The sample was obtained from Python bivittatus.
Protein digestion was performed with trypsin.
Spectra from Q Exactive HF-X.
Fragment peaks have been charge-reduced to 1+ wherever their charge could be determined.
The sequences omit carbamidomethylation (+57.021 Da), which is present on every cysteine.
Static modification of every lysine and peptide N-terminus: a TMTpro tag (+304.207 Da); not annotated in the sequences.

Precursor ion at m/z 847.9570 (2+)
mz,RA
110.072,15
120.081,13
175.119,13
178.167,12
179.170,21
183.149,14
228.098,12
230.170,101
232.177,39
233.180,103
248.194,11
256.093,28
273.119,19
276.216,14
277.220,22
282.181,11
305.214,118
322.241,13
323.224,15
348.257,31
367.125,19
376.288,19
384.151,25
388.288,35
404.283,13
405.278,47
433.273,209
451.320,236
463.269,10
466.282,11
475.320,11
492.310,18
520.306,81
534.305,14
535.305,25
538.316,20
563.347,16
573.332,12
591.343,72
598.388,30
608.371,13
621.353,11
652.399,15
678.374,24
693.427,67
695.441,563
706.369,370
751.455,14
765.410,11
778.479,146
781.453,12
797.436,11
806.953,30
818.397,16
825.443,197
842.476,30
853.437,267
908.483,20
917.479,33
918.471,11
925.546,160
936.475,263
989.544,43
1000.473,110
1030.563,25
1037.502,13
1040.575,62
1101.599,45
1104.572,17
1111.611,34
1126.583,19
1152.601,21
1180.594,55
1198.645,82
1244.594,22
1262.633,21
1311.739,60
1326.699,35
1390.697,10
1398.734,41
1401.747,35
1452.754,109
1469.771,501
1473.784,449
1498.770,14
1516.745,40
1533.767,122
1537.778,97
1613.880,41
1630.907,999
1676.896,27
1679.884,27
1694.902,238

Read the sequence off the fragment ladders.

Precursor: m/z 847.9570; charge: 2+; neutral mass: 1693.899 Da.

y ladder from the C-terminus, baseline water + proton = 19.018:
y1 451.320: +432.302 = K(+304.21)
y2 598.388: +147.068 = F
y3 695.441: +97.053 = P
y4 842.476: +147.035 = M(+15.99)
y5 989.544: +147.068 = F
y6 1104.572: +115.028 = D
y8 1262.633: +158.061 = a gap that could be A + S, or G + T
Step from the last y ion to MH+: 432.27 = Q with the terminal +304.21

b fragments, read from the N-terminus, starting with one proton (1.007):
b1 433.273: +432.266 = Q with the terminal +304.21
b2 520.306: +87.033 = S
b3 591.343: +71.037 = A
b4 706.369: +115.026 = D
b5 853.437: +147.068 = F
b6 1000.473: +147.036 = M(+15.99)
b8 1244.594: +244.121 = a gap that could be F + P, or L/I + M
From the final b ion to the full peptide (MH+, water subtracted): 432.30 = K(+304.21)

Peptide matched to the spectrum: QSADFM(ox)PFK, computed mass 1693.899 Da.

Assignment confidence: firm, 99%
Fragment annotation:
* 120.081 = immonium F
* 305.214 = tag ion
* 405.278 = a1
* 433.273 = b1
* 451.320 = y1
* 492.310 = a2
* 520.306 = b2
* 563.347 = a3
* 573.332 = b3-H2O
* 591.343 = b3
* 598.388 = y2
* 678.374 = a4
* 695.441 = y3
* 706.369 = b4
* 778.479 = y4-CH4SO
* 825.443 = y4-NH3
* 842.476 = y4
* 853.437 = b5
* 925.546 = y5-CH4SO
* 936.475 = b6-CH4SO
* 989.544 = y5
* 1000.473 = b6
* 1040.575 = y6-CH4SO
* 1104.572 = y6
* 1111.611 = y7-CH4SO
* 1180.594 = b8-CH4SO
* 1198.645 = y8-CH4SO
* 1244.594 = b8
* 1262.633 = y8
* 1694.902 = precursor